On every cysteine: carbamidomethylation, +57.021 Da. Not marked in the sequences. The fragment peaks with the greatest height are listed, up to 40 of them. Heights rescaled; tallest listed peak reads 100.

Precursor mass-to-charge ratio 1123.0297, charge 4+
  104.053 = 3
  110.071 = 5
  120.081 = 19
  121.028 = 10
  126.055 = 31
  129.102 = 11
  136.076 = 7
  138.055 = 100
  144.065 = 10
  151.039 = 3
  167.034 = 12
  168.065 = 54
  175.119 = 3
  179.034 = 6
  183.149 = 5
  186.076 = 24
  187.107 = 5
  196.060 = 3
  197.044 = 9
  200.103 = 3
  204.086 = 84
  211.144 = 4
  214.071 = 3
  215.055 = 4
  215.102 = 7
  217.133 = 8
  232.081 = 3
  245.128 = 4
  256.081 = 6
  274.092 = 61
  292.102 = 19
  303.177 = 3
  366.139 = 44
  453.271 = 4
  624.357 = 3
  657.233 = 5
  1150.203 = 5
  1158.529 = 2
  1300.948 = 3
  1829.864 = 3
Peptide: N(deam)VMPFPLLEPFNFHDVFQPFYDMIHQAQQAM(ox)DAHLQR
Assignment confidence: 50%
Measured neutral mass: 4488.090 Da
Fragment assignments: 120.08 imm(F), 215.10 b2, 136.08 imm(Y), 187.11 a2, 110.07 imm(H), 104.05 imm(M), 303.18 y2, 624.36 y5, 175.12 y1, 1158.53 y19++

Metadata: For digestion, trypsin was used. Instrument | Q Exactive HF-X.